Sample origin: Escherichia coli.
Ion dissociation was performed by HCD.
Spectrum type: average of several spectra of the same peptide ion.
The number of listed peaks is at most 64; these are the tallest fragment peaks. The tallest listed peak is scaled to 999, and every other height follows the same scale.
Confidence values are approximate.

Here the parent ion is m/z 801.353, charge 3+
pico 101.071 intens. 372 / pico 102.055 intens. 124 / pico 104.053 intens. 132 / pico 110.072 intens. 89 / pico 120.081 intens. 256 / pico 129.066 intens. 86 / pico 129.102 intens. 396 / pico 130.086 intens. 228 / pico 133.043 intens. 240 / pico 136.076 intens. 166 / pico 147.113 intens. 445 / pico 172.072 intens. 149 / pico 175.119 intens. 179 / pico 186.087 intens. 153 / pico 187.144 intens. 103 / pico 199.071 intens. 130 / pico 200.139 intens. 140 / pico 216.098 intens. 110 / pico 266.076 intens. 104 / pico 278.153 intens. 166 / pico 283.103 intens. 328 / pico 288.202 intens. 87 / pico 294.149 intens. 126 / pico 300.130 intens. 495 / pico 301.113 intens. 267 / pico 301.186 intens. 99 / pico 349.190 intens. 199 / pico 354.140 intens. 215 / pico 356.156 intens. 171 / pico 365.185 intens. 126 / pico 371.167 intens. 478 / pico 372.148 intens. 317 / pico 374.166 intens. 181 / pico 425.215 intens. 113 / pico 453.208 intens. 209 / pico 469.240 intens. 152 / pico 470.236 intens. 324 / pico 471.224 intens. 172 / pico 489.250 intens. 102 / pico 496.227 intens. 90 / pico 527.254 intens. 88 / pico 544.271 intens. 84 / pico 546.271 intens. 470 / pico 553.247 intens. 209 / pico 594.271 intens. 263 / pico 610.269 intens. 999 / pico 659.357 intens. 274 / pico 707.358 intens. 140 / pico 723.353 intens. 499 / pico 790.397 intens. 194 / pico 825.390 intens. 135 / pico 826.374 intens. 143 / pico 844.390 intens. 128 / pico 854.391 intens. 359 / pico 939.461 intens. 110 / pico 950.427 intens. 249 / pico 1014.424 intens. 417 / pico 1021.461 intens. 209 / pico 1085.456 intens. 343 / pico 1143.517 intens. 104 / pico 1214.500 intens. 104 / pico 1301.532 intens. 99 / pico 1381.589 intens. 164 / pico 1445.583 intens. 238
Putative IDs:
  NGQAVGTN[Deamidated]TIGSSEAC[Carbamidomethyl]MLGGM[Oxidation]AMK (60%)
  NGQAVGTN[Deamidated]TIGSSEAC[Carbamidomethyl]MLGGMAM[Oxidation]K (35%)
The site of the modification is ambiguous.
Labelled peaks (first sequence): 147.113 y1; 278.153 y2; 349.190 y3; 496.227 y4; 553.247 y5; 610.269 y6; 723.353 y7; 854.391 y8; 1014.424 y9; 1085.456 y10; 1214.500 y11; 1301.532 y12; 1445.583 y14; 172.072 b2; 300.130 b3; 371.167 b4; 470.236 b5; 527.254 b6; 129.102 y1-H2O; 130.086 y1-NH3; 489.250 y5-CH4SO; 546.271 y6-CH4SO; 659.357 y7-CH4SO; 790.397 y8-CH4SO; 950.427 y9-CH4SO; 1021.461 y10-CH4SO; 1381.589 y14-CH4SO; 283.103 b3-NH3; 354.140 b4-NH3; 453.208 b5-NH3; 826.374 b9-H2O; 939.461 b10-H2O; 186.087 internal GQ; 101.071 imm(Q); 102.055 imm(E); 104.053 imm(M); 133.043 imm(C(cam))